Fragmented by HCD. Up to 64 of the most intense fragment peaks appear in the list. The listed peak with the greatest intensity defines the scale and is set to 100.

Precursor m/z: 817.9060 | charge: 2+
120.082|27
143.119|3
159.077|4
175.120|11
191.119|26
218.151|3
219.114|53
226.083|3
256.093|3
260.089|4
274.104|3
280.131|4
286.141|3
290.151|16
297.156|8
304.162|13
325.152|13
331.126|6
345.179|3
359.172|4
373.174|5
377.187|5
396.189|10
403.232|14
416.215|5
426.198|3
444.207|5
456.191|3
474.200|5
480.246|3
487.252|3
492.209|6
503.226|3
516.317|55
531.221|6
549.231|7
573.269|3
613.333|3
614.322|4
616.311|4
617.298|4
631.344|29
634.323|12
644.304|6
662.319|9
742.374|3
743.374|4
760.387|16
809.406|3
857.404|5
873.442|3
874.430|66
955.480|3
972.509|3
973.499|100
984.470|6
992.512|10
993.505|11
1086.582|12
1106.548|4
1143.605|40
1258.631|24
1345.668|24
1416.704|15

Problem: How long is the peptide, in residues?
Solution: Residues: 15.

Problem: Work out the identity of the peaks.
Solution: F immonium 120.082, internal AS 159.077, y1 175.120, a2 191.119, b2 219.114, internal ASD-H2O 256.093, internal SDG 260.089, internal ASD 274.104, internal DGI 286.141, b3 290.151, y2 304.162, internal ASDG 331.126, b4-H2O 359.172, internal SDGI 373.174, b4 377.187, y3 403.232, b5-H2O 474.200, y8^2 487.252, b5 492.209, y4 516.317, b6-H2O 531.221, b6 549.231, y5-H2O 613.333, y5-NH3 614.322, y5 631.344, a7 634.323, b7-H2O 644.304, b7 662.319, y6-H2O 742.374, b8-H2O 743.374, y6 760.387, y7 874.430, y8-H2O 955.480, y8 973.499, y9 1086.582, y10 1143.605, y11 1258.631, y12 1345.668, y13 1416.704

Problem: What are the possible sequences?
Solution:
1) FAASDGIVNEN[Deamidated]LVER (confidence 99%)

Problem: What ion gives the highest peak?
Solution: The peak at m/z 973.499 is assigned to y8, which represents the last 8 residues (VNENLVER), charge 1+.

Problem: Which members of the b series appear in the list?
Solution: b2, b3, b4, b5, b6 and b7.